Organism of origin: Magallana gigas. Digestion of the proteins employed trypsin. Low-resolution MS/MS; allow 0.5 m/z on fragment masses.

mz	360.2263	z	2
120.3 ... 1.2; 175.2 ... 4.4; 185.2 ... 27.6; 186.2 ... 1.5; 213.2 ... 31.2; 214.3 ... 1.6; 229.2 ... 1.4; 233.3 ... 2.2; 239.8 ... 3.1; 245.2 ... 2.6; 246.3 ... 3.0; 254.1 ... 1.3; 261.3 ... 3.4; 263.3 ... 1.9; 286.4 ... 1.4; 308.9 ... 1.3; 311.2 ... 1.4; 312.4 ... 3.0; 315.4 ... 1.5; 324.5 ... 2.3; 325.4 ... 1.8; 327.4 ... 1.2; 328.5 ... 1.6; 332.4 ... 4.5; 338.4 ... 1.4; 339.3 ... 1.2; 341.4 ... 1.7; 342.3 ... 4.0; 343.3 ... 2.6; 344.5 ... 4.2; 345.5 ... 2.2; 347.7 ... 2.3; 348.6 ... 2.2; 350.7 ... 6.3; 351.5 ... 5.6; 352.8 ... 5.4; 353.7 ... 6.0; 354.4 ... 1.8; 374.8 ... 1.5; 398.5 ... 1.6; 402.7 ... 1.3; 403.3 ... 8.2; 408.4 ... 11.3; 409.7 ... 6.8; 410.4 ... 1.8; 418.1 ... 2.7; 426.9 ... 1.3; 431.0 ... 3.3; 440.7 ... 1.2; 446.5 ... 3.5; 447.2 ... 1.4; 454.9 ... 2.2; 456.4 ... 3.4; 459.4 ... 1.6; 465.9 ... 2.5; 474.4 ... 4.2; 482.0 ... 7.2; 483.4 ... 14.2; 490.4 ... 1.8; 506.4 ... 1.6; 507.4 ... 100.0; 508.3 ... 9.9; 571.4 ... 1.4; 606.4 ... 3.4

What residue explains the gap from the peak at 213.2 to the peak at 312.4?
The gap comes to 99.2. The residue that fits is valine (V), residue mass 99.1.

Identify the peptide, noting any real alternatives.
LVVFGGK
How sure: high, 85%
Runners-up: none

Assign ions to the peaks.
y3 261.3
y4 408.4
y5 507.4
y6 606.4
b2 213.2
b3 312.4
a2 185.2
y5 isotope 508.3

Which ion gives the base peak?
Ion: y5. m/z: 507.4. Corresponds to the last 5 residues (VFGGK), charge 1+.